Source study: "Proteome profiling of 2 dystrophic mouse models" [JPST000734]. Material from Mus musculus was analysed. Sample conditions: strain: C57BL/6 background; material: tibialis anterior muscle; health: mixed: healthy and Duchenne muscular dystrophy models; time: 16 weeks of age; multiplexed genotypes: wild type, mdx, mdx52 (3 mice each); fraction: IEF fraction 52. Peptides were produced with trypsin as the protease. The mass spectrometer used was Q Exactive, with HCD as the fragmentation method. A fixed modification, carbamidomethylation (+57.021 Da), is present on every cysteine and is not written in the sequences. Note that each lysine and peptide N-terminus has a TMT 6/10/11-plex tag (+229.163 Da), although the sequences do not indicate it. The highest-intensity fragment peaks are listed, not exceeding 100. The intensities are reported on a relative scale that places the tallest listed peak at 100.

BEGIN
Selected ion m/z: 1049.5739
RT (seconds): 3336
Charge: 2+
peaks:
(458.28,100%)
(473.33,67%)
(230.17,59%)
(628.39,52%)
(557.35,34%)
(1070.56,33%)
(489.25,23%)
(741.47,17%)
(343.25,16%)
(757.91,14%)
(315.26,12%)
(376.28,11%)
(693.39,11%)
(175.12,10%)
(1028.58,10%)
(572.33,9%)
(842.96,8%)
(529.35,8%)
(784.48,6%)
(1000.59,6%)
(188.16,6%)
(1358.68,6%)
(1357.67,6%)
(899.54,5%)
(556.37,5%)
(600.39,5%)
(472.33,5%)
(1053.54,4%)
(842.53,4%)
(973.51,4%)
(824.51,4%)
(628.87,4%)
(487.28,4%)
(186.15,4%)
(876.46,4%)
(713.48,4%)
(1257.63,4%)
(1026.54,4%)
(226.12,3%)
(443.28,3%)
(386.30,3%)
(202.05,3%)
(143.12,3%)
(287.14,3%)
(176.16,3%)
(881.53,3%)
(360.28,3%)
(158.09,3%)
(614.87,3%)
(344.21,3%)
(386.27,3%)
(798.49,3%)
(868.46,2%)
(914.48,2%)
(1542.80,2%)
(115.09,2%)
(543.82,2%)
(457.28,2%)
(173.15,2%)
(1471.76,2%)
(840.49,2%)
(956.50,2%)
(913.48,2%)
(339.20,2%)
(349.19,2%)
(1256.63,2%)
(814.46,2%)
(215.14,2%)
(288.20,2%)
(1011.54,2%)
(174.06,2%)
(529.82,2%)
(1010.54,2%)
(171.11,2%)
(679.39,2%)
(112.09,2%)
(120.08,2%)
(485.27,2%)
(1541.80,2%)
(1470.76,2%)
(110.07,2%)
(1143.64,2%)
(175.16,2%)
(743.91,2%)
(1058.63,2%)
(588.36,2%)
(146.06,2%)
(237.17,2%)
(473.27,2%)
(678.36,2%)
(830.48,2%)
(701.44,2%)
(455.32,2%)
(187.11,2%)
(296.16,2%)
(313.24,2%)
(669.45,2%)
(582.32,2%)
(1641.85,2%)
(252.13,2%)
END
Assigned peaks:
immonium R-NH3	112.09
int(VA-CO)	143.12
y1-NH3	158.09
int(VA)	171.11
y1	175.12
int(IT)	215.14
whole tag	230.17
y2	288.20
int(PPT)	296.16
a1	315.26
b1	343.25
b2	458.28
y3-NH3	489.25
a3	529.35
b3	557.35
a4	600.39
b4	628.39
y5	678.36
a5	713.48
b5	741.47
b6-H2O	824.51
b6	842.53
y7	876.46
b7-H2O	881.53
b7	899.54
y8	973.51
a8	1000.59
b8	1028.58
y9-NH3	1053.54
y9	1070.56
y11	1256.63
y12	1357.67
y12 isotope	1358.68
y13	1470.76
y13 isotope	1471.76
y14	1541.80
y14 isotope	1542.80
Peptide: LDVAITGEPPPTATW(+31.99)LR [fairly confident]
Elemental formula: C92[13C]4H153N22[15N]O29; Calculated monoisotopic mass: 2097.1309 Da; Bonds covered: 13 of 16; Protein: Myosin-binding protein C, fast-type (Mybpc2, Q5XKE0); Position in protein: 559-575; Species: Mus musculus; Stretches of unproven order: P11-T12, A13-W15